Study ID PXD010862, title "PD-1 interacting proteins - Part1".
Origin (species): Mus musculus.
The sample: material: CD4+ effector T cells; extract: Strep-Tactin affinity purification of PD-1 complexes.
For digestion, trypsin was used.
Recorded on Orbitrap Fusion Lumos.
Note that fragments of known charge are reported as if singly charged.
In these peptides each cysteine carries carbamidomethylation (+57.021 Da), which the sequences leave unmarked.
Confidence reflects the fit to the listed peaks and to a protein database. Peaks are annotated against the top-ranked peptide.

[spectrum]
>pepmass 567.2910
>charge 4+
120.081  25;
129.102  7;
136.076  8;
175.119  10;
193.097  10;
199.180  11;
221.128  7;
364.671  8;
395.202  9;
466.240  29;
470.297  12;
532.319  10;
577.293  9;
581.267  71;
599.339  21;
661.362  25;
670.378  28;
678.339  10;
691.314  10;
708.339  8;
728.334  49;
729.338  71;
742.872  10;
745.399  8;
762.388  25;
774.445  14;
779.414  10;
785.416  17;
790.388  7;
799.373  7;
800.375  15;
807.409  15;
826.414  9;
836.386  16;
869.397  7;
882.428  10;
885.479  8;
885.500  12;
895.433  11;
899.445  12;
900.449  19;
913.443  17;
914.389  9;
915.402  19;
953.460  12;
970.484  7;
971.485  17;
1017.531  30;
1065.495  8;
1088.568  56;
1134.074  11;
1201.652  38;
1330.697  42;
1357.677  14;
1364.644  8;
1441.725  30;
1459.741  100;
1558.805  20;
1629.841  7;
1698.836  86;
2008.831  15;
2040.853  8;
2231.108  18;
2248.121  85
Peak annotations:
* 175.12 = y1 +R
* 532.32 = y4 +QTK
* 661.36 = y5 +E
* 221.13 = y5^3+
* 774.45 = y6 +L
* 1017.53 = y8 +DQ
* 1088.57 = y9 +A
* 1201.65 = y10 +L
* 1330.70 = y11 +E
* 1459.74 = y12 +E
* 1558.81 = y13 +V
* 1629.84 = y14 +A
* 708.34 = b6
* 807.41 = b7 +V
* 1065.50 = b9 +EE
* 1364.64 = b12 +LAD
* 885.48 = y7-NH3
* 1441.73 = y12-H2O
* 120.08 = b2-H2O^2+
* 691.31 = b6-NH3
* 790.39 = b7-NH3
* 395.20 = b7-H2O^2+
* 779.41 = a7
Leading candidate: QKHS[Formyl]QAVEELADQLEQTKR
How sure: weak, 55%
Other contenders: QK[Formyl]HSQAVEELADQLEQTKR (very weak, 25%); [Formyl]-QKHSQAVEELADQLEQTKR (very weak, 5%)
Localization is not certain.
Protein match: Myosin-9 (Myh9, Q8VDD5); Position in protein: 1192-1210; Neutral mass: 2265.135 Da